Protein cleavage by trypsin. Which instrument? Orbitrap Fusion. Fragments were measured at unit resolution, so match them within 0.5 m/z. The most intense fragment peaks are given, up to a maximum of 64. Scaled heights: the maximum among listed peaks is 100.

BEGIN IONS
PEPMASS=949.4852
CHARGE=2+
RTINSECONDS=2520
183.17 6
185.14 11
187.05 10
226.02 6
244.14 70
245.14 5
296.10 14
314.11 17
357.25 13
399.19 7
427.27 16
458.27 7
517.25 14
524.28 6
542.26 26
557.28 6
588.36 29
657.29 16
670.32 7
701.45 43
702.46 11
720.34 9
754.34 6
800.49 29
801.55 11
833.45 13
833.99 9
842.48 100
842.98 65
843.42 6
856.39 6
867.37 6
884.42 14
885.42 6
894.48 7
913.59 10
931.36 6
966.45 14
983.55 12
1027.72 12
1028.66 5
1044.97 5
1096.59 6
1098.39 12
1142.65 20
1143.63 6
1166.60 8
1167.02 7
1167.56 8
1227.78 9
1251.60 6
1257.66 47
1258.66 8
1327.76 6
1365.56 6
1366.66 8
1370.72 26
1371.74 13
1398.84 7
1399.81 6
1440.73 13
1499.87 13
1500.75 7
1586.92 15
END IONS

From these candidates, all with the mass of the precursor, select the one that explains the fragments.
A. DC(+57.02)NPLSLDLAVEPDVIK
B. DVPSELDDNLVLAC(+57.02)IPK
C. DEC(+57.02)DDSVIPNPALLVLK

B; DVPSELDDNLVLAC(+57.02)IPK. b and y ion matches: 5 for A, 16 for B and 2 for C.

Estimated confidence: very high, 99%
Peak identities: [(187.05, "a2"), (244.14, "y2"), (357.25, "y3"), (399.19, "b4"), (517.25, "y4"), (588.36, "y5"), (701.45, "y6"), (702.46, "y6 isotope"), (800.49, "y7"), (801.55, "y7 isotope"), (833.45, "y15-H2O++"), (842.48, "y15++"), (913.59, "y8"), (1027.72, "y9"), (1028.66, "y9 isotope"), (1098.39, "b10"), (1142.65, "y10"), (1143.63, "y10 isotope"), (1257.66, "y11"), (1258.66, "y11 isotope"), (1370.72, "y12"), (1371.74, "y12 isotope"), (1499.87, "y13"), (1500.75, "y13 isotope"), (1586.92, "y14")]